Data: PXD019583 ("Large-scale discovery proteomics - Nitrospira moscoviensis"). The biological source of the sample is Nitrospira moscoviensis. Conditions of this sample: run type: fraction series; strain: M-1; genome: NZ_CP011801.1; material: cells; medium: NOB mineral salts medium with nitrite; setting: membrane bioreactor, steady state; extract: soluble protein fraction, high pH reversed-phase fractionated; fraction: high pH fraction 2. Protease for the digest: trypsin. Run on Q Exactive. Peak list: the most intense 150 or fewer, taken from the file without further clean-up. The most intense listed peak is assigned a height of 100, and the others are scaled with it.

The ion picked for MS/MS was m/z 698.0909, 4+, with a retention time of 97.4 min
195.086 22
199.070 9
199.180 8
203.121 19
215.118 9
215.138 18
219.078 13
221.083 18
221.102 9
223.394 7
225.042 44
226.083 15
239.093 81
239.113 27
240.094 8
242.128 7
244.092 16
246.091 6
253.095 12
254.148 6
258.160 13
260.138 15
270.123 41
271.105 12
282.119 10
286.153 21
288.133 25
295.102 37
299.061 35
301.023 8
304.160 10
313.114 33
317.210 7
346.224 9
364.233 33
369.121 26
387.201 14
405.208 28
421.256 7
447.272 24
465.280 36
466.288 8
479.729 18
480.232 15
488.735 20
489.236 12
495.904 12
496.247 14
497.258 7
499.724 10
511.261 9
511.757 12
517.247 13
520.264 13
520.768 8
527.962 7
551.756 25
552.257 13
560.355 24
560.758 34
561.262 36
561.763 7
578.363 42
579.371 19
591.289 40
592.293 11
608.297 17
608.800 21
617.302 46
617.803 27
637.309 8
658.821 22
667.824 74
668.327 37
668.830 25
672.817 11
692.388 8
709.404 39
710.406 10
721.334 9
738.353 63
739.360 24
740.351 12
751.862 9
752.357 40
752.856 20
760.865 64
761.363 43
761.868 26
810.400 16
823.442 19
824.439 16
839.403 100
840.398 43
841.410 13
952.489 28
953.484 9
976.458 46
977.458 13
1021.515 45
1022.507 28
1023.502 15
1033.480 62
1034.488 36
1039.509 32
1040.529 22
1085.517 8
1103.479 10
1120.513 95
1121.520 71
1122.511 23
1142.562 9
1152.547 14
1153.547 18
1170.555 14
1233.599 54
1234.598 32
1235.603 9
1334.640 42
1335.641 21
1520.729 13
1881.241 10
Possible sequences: {"LLHTLMNESMVWTLSGHTFWTER": "99%"}
Modified residues: none; Monoisotopic mass: 2788.3465 Da; Precursor mass error: -4.3 ppm; Backbone bonds with an ion: 19 of 22; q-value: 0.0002; Organism: Nitrospira moscoviensis; Order not fixed by the main ion series: L1-H3, E22-R23
Labelled peaks: int(GH) = 195.086, a2 = 199.180, int(TL) = 215.138, int(SM) = 219.078, int(HT-18) = 221.102, int(NE-18) = 226.083, int(HT) = 239.113, int(NE) = 244.092, int(MN) = 246.091, int(WT-28) = 260.138, int(WT-18) = 270.123, int(SGH) = 282.119, y2-18 = 286.153, int(WT) = 288.133, y2 = 304.160, b3-18 = 346.224, b3 = 364.233, y3-18 = 387.201, y3 = 405.208, b4-18 = 447.272, b4 = 465.280, b4+i = 466.288, y7-18^2 = 479.729, y7-18^2+i = 480.232, y7^2 = 488.735, y7^2+i = 489.236, b9-18^2 = 511.261, b9-18^2+i = 511.757, y8^2 = 517.247, b9^2 = 520.264, b9^2+i = 520.768, y9-18^2 = 551.756, y9-18^2+i = 552.257, b5-18 = 560.355, y9^2 = 560.758, y9^2+i = 561.262, y9^2+2i = 561.763, b5 = 578.363, b5+i = 579.371, y4 = 591.289, y4+i = 592.293, y10-18^2 = 608.297, y10-18^2+i = 608.800, y10^2 = 617.302, y10^2+i = 617.803, y11-18^2 = 658.821, y11^2 = 667.824, y11^2+i = 668.327, y11^2+2i = 668.830, b6 = 709.404, b6+i = 710.406, y5-17 = 721.334, y5 = 738.353, y5+i = 739.360, y12-18^2 = 751.862, y12-17^2 = 752.357, y12-17^2+i = 752.856, y12^2 = 760.865, y12^2+i = 761.363, y12^2+2i = 761.868, y13^2 = 810.400, b7 = 823.442, b7+i = 824.439, y6 = 839.403, y6+i = 840.398, b8 = 952.489, b8+i = 953.484, y7 = 976.458, y7+i = 977.458, b9-18 = 1021.515, y8 = 1033.480, y8+i = 1034.488, y9-17 = 1103.479, y9 = 1120.513, y9+i = 1121.520, a10 = 1142.562, b10-18 = 1152.547, b10-18+i = 1153.547, b10 = 1170.555, y10 = 1233.599, y10+i = 1234.598, y10+2i = 1235.603, y11 = 1334.640, y11+i = 1335.641, y12 = 1520.729